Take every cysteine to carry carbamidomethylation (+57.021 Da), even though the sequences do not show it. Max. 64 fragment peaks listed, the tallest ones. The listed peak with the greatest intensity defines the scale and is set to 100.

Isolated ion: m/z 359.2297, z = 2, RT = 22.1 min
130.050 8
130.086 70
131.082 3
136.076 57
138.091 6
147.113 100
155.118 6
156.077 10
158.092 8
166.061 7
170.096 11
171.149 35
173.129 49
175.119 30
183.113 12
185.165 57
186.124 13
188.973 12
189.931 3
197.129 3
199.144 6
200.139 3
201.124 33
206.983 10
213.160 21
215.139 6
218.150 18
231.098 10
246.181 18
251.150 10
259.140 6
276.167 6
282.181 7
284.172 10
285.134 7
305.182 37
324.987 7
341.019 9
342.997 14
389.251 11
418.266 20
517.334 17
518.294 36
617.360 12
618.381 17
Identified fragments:
| m/z | ion |
|---|---|
| 130.086 | y1-NH3+ |
| 147.113 | y1+ |
| 173.129 | a2+ |
| 183.113 | b2-H2O+ |
| 185.165 | int(VL-CO) |
| 200.139 | y2-H2O+ |
| 201.124 | b2+ |
| 213.160 | int(VL) |
| 218.150 | y2+ |
| 282.181 | b3-H2O+ |
| 305.182 | y3+ |
| 418.266 | y4+ |
| 517.334 | y5+ |
| 618.381 | y6+ |
Suggested sequence: VTVLSAK
Confidence: high
Elemental formula: C32H60N8O10; Calculated monoisotopic mass: 716.4432 Da; Mass error: +2.2 ppm; Backbone bonds with an ion: 6 of 6; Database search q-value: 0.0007; Source protein: Platelet-derived growth factor receptor-like protein (PDGFRL, F6WLV4); Residues: 198-204; Order not shown by the fragments: none

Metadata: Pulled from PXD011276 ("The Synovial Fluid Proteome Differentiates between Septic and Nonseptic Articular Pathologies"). Sampled organism(s): Equus caballus. The sample: material: synovial fluid; health: osteoarthritis; extract: ProteoMiner low-abundance protein enrichment, on-bead tryptic digest. The sample was digested using trypsin. The data come from Q Exactive.